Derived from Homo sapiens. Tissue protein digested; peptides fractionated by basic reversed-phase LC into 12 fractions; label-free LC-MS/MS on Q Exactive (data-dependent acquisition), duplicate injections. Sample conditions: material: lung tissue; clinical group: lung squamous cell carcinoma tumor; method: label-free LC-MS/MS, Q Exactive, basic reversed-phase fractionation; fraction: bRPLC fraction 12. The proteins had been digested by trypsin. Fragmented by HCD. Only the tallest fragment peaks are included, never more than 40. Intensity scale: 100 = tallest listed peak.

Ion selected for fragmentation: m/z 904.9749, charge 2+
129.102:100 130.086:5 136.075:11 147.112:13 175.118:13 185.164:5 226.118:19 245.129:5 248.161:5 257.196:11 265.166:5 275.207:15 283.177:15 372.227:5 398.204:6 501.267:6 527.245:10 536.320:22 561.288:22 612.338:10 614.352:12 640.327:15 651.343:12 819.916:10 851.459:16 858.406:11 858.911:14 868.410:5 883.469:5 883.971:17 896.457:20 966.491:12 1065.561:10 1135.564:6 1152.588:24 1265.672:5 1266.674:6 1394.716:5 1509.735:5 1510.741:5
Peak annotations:
- y1-H2O+, 129.102
- y1-NH3+, 130.086
- y1+, 147.112
- y2-H2O+, 257.196
- y2+, 275.207
- b2-NH3+, 283.177
- y3-NH3+, 372.227
- b3-NH3+, 398.204
- b4-NH3+, 527.245
- y4+, 536.320
- b5-NH3+, 640.327
- y5+, 651.343
- y7+, 851.459
- p-NH3++, 896.457
- y8+, 966.491
- y9+, 1065.561
- y10-NH3+, 1135.564
- y10+, 1152.588
- y11+, 1265.672
- y11+ iso1, 1266.674
- y12+, 1394.716
- y13+, 1509.735
- y13+ iso1, 1510.741
Candidate peptides:
  (carb)-KKDEISVDSLDFNKK (near certain, 99%)
Precursor error: +2.0 ppm
Precursor neutral mass: 1807.935 Da
Residues whose order the peaks leave open: K1-K2, S9-L10, F12-N13